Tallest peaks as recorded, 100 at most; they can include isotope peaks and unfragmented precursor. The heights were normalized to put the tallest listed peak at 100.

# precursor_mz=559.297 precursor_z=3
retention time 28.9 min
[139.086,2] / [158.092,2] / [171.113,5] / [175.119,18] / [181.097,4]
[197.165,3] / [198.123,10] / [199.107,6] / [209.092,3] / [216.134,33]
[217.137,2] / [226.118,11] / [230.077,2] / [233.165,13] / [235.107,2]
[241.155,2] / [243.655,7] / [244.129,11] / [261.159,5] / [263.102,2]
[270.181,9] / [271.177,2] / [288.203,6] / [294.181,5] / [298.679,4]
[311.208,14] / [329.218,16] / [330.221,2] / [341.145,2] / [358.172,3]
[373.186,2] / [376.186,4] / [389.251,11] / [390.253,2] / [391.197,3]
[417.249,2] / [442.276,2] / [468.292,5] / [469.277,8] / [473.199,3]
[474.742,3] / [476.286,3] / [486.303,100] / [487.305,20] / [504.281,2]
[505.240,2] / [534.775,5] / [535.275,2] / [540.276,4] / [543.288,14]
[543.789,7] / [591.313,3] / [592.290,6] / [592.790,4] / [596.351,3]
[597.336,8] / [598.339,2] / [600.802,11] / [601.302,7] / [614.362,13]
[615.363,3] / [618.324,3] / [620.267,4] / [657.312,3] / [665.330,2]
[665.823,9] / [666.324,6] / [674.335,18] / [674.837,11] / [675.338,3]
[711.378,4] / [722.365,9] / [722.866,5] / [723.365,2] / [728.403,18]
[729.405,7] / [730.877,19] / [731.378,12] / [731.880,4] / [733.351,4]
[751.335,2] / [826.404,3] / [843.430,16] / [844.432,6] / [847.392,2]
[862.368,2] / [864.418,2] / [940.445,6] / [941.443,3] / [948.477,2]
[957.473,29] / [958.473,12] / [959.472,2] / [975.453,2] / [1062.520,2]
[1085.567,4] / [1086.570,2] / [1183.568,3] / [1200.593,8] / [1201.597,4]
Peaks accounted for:
ion	m/z
y1-NH3	158.092
y1	175.119
b2-H2O	198.123
b2-NH3	199.107
b2	216.134
b2 iso1	217.137
int QP	226.118
int ND	230.077
int LF-CO	233.165
int FD-CO	235.107
y4++	243.655
int DK	244.129
int LF	261.159
int FD	263.102
y2-NH3	271.177
y2	288.203
y5-H2O++	298.679
b3-H2O	311.208
b3	329.218
b3 iso1	330.221
int DKN	358.172
int LFD	376.186
y3	389.251
y3 iso1	390.253
int FDK	391.197
y4-H2O	468.292
y4-NH3	469.277
int DKND	473.199
b8++	474.742
b4	476.286
y4	486.303
y4 iso1	487.305
int KLFD	504.281
int FDKN	505.240
y9-NH3++	534.775
y9-NH3++ iso1	535.275
y9++	543.288
y9++ iso1	543.789
b5	591.313
y10-NH3++	592.290
y10-NH3++ iso1	592.790
y5-H2O	596.351
y5-NH3	597.336
y5-NH3 iso1	598.339
y10++	600.802
y10++ iso1	601.302
y5	614.362
y5 iso1	615.363
y11-H2O++	665.330
y11-NH3++	665.823
y11-NH3++ iso1	666.324
y11++	674.335
y11++ iso1	674.837
y11++ iso2	675.338
y6-NH3	711.378
y12-NH3++	722.365
y12-NH3++ iso1	722.866
y12-NH3++ iso2	723.365
y6	728.403
y6 iso1	729.405
y12++	730.877
y12++ iso1	731.378
y12++ iso2	731.880
y7-NH3	826.404
y7	843.430
y7 iso1	844.432
y8-NH3	940.445
y8-NH3 iso1	941.443
b8	948.477
y8	957.473
y8 iso1	958.473
y8 iso2	959.472
b9	1062.520
y9	1085.567
y9 iso1	1086.570
y10-NH3	1183.568
y10	1200.593
y10 iso1	1201.597
Leading candidate: SKLFDKNDNQPTLR
Assignment confidence: 0.99
Runners-up: nothing close
Mods: none
Elemental formula: C72H118N22O24
Theoretical neutral mass: 1674.8689 Da
Share of listed intensity explained: 91%
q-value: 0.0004
From protein: rRNA N-glycosylase (BVRB_4g097610, A0A0J8E469)
Location: 134-147
Organism: Beta vulgaris
Precursor neutral mass: 1674.869 Da
Stretches of unproven order: S1-K2

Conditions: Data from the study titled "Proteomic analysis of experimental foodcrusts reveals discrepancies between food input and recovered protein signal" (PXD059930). Peptides were generated by digestion with trypsin. How were the spectra acquired? On Orbitrap Fusion, using HCD.